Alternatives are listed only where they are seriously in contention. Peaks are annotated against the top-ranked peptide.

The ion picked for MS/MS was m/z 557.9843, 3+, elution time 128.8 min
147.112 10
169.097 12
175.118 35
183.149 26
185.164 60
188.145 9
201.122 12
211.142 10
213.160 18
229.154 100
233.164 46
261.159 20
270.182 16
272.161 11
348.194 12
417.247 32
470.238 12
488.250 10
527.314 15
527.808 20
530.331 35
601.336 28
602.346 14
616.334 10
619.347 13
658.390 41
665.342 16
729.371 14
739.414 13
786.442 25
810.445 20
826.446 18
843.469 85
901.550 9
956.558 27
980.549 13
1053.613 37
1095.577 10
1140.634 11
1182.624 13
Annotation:
ion	m/z
y1 +R	175.12
y3 +LE	417.25
y4 +L	530.33
y5 +Q	658.39
y6 +Q	786.44
y7 +G	843.47
y8 +L	956.56
y9 +P	1053.61
y9^2	527.31
y10 +S	1140.63
b2 +FL	261.16
b3 +S	348.19
b6 +ALS	619.35
y7-NH3	826.45
b6-H2O	601.34
a2	233.16
internal PL-CO	183.15
internal LS	201.12
internal PL	211.14
internal LSA	272.16
Call: FLSALSPLGQQLLER
Confidence in the match: 0.99
Elemental formula: C76H126N20O22 | Monoisotopic mass: 1670.9356 Da | Precursor error: -2.7 ppm | Cleavages seen: 11 of 14 | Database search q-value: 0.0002 | From protein: Monocarboxylate transporter 3 (SLC16A8, O95907) | Organism: Homo sapiens | Neutral mass: 1670.931 Da | Peptide ends: one end was not made by the enzyme | Order not shown by the fragments: F1-L2, A4-L5, L13-E14

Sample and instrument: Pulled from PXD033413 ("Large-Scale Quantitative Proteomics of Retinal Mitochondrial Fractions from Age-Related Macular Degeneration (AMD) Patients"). The analysed material came from Homo sapiens. Sample conditions: material: retinal pigment epithelium, organelle-enriched fraction; clinical group: early AMD (Minnesota Grading System stage 2). Peptides were generated by digestion with trypsin. Recorded on Orbitrap Fusion Lumos.